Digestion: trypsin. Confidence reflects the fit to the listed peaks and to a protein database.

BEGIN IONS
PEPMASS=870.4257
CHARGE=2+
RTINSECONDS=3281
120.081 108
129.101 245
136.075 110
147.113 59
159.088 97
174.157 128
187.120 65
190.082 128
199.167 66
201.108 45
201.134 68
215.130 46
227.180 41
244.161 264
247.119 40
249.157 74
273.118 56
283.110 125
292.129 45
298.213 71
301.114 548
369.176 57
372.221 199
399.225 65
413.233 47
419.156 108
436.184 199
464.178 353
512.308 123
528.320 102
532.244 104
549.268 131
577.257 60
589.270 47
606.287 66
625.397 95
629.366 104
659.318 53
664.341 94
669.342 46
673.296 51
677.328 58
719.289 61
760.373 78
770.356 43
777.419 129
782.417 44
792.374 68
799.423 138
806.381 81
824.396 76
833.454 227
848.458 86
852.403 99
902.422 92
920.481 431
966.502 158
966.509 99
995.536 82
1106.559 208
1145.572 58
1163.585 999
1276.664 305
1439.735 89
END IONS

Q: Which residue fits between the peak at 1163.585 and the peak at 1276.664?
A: The interval measures 113.079 and matches leucine or isoleucine (L/I), residue mass 113.084.

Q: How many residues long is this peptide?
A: The peptide has 17 residues.

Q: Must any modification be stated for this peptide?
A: No, there is none to report.

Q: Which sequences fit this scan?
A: {"DGQYIGWSGFTGVGAPK": "very strong, 99%"}

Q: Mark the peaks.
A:
* 147.11 = y1
* 244.16 = y2
* 372.22 = y4
* 528.32 = y6
* 629.37 = y7
* 833.45 = y9
* 920.48 = y10
* 1106.56 = y11
* 1163.59 = y12
* 1276.66 = y13
* 1439.74 = y14
* 301.11 = b3
* 464.18 = b4
* 577.26 = b5
* 129.10 = y1-H2O
* 1145.57 = y12-H2O
* 273.12 = a3
* 436.18 = a4
* 549.27 = a5
* 292.13 = internal QY
* 120.08 = imm. F
* 136.08 = imm. Y

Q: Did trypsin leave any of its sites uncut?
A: None were missed.